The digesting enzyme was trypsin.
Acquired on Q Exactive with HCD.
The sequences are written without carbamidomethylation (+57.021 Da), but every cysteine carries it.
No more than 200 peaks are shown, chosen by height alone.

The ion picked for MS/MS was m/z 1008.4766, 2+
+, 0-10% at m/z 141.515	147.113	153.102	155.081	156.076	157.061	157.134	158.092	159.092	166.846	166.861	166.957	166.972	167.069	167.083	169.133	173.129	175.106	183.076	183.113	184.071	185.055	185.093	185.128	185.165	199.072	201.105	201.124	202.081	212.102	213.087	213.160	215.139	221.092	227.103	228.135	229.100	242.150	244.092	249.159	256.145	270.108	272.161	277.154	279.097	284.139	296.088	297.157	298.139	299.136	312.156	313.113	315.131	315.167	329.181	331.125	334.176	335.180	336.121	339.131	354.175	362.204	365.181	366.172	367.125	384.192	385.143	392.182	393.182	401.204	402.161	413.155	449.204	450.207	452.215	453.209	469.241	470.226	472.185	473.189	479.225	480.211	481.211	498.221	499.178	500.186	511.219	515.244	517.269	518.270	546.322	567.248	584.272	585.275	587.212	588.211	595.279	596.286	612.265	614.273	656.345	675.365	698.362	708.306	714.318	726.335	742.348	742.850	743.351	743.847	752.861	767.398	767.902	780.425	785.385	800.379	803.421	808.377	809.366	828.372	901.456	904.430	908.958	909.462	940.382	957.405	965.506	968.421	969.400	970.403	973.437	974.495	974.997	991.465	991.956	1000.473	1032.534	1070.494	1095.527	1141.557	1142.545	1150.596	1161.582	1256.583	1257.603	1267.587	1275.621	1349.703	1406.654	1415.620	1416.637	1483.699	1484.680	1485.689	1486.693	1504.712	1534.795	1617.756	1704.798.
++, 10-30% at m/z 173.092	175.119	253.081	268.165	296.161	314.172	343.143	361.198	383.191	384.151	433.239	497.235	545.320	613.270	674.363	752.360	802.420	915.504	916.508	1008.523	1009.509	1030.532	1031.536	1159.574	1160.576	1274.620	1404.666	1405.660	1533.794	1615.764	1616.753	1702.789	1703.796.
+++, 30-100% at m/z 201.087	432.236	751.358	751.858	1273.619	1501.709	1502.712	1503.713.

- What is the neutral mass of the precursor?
  That works out to 2014.939 Da: (m/z − 1.00728) × 2.

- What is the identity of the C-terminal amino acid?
  The residue is arginine (R).

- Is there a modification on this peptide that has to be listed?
  No, there is none to report.

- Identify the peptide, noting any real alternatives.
    EAISNPMNEDLQEIAWR | almost certain, 99%

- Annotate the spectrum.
  1501.709 is y12 | 1502.712 is y12+i | 432.236 is y3 | 201.087 is b2 | 1503.713 is y12+2i | 751.358 is y12^2 | 1273.619 is y10 | 751.858 is y12^2+i | 1274.620 is y10+i | 1030.532 is y8 | 915.504 is y7 | 175.119 is y1 | 545.320 is y4 | 361.198 is y2 | 1159.574 is y9 | 802.420 is y6 | 674.363 is y5 | 1031.536 is y8+i | 1702.789 is y14 | 752.360 is y12^2+2i | 314.172 is b3 | 1404.666 is y11 | 1160.576 is y9+i | 296.161 is b3-H2O | 1703.796 is y14+i | 916.508 is y7+i | 343.143 is int(NPM) | 1405.660 is y11+i | 173.092 is a2 | 497.235 is b5-H2O | 433.239 is y3+i | 383.191 is b4-H2O | 1615.764 is y13 | 1275.621 is y10+2i | 183.076 is b2-H2O | 587.212 is int(PMNED) | 202.081 is int(SN) | 201.105 is int(PM-CO) | 472.185 is int(PMNE) | 803.421 is y6+i | 1484.680 is y12-NH3 | 201.124 is int(IS) | 742.850 is y12-NH3^2 | 1704.798 is y14+2i | 229.100 is int(PM) | 675.365 is y5+i | 212.102 is int(NP) | 315.167 is int(ISN) | 808.377 is y13^2 | 1256.583 is y10-NH3 | 401.204 is b4 | 184.071 is int(SN-H2O) | 362.204 is y2+i | 1141.557 is y9-H2O | 498.221 is b5-NH3 | 595.279 is b6-NH3 | 244.092 is int(NE) | 743.351 is y12-NH3^2+i | 546.322 is y4+i | 297.157 is int(ISN-H2O) | 183.113 is int(IS-H2O) | 1504.712 is y12+3i | 515.244 is b5 | 1485.689 is y12-NH3+i | 1161.582 is y9+2i | 1032.534 is y8+2i | 1483.699 is y12-H2O | 1142.545 is y9-NH3 | 299.136 is int(SNP) | 1406.654 is y11+2i | 969.400 is b9-NH3 | 173.129 is int(IS-CO) | 159.092 is immonium W | 743.847 is y12-NH3^2+2i | 185.128 is int(AI) | 384.192 is b4-H2O+i | 968.421 is b9-H2O | 242.150 is int(LQ) | 752.861 is y12^2+3i | 970.403 is b9-NH3+i | 1486.693 is y12-NH3+2i | 588.211 is int(PMNED)+i | 742.348 is y12-H2O^2 | 656.345 is y5-H2O | 157.134 is int(AI-CO) | 596.286 is b6-NH3+i | 473.189 is int(PMNE)+i | 272.161 is int(AIS) | 158.092 is y1-NH3